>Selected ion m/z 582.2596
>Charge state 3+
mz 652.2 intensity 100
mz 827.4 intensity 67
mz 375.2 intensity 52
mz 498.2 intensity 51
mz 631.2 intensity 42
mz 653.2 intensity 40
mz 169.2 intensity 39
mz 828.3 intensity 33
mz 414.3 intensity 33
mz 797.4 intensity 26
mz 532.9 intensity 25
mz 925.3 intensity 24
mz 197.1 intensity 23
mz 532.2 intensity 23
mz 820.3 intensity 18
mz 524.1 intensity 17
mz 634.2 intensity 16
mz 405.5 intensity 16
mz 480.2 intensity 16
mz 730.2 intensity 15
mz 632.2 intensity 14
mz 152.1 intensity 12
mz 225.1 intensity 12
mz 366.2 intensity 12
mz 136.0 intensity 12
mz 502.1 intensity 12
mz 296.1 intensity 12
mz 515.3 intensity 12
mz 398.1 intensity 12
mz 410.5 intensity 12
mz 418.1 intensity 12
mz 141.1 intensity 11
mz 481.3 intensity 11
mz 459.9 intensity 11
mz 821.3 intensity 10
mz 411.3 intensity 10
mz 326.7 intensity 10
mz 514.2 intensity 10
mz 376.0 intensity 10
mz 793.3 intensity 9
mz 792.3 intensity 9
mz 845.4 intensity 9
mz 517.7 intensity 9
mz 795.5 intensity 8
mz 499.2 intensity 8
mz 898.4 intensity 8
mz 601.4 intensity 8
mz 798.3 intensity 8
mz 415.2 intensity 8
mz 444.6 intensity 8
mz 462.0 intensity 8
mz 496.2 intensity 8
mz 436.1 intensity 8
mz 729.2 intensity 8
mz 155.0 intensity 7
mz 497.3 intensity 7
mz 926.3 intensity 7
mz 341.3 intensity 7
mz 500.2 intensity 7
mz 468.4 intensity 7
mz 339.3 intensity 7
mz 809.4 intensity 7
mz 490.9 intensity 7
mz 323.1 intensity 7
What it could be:
- HSASDPGPAPVVNSSS[+79.9663]R: 0.35
- HSASDPGPAPVVNS[+79.9663]SSR: 0.35
- HSASDPGPAPVVNSS[+79.9663]SR: 0.30
Same sequence; the site is what is uncertain.
From protein: Transport and Golgi organization protein 1 homolog (Mia3, Q8BI84); Taxon: Mus musculus
What each peak is, assuming the first: 729.2 y6, 828.3 y7, 925.3 y8, 225.1 b2, 296.1 b3, 652.2 b7, 326.7 b7++, 375.2 b8++, 820.3 b9, 418.1 y4-H3PO4, 532.2 y5-H3PO4, 631.2 y6-H3PO4, 827.4 y8-H3PO4, 414.3 y8-H3PO4++, 898.4 y9-H3PO4, 795.5 y16-H2O++, 480.2 b5-H2O, 634.2 b7-H2O, 197.1 a2, 498.2 b5 or y10-H3PO4++, 632.2 y6-H3PO4 M+1, 653.2 b7 M+1, 821.3 b9 M+1, 926.3 y8 M+1

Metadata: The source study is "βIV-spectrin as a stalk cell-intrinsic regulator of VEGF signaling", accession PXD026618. Species of origin: Mus musculus. The study asks how the cytoskeletal protein betaIV-spectrin regulates sprouting angiogenesis and VEGF receptor 2 signaling. Proteomes and phosphoproteomes of control and betaIV-spectrin knockdown (shRNA) mouse embryonic endothelial cells were compared by label-free LC-MS/MS. The sample: material: endothelial cells; extract: phosphopeptide enrichment, TiO2. Mass spectrometer used: Orbitrap Fusion Lumos. Fragment tolerance: 0.5 m/z.